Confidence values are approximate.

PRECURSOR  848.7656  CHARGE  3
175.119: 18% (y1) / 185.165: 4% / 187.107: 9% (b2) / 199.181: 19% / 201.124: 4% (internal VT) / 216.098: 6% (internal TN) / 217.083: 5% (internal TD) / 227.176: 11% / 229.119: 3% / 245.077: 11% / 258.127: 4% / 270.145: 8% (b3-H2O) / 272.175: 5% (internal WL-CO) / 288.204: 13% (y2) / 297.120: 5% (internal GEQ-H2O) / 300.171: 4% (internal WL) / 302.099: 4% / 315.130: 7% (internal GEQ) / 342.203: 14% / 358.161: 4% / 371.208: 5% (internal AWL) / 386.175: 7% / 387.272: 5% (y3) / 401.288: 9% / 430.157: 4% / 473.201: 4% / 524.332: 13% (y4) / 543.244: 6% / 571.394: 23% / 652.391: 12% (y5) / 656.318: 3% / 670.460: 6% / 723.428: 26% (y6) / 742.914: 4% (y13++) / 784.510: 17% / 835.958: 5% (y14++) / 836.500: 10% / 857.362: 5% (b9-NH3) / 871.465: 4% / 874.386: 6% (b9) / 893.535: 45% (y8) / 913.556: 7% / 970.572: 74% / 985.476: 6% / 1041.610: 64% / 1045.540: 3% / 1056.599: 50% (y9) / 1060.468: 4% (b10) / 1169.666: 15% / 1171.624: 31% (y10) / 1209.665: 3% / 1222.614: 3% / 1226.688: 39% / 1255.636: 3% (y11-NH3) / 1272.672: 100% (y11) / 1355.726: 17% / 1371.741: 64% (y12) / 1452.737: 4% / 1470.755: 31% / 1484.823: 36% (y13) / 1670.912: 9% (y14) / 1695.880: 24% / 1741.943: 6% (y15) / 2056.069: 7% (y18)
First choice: VSTNSGEQAWLVTDYGLAQHVLR, firm, 99%
Mass error: -0.7 ppm
Explained intensity: 53%
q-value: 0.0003
From protein: Mycocyclosin synthase (SRIMR7_00425, A0ABY3YTG3)
Protein positions: 52-74
Taxon: Streptomyces rimosus
Precursor neutral mass: 2543.275 Da

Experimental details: Organism of origin: Streptomyces rimosus subsp. rimosus. Multi-omics comparison of wild-type Streptomyces rimosus with a classical-mutagenesis oxytetracycline hyperproducer, and a derivative in which the oxytetracycline cluster was deleted, grown in mannitol minimal medium. Label-free proteomes were taken during the oxytetracycline production phase (24 h) in biological triplicates. The runs here are MaxQuant peak-list partitions that each contain spectra from all samples. Recorded for this sample: material: cells. Digestion of the proteins employed trypsin. Spectra were acquired on Q Exactive HF. Charge deconvolution was applied to those fragments whose charge was readable.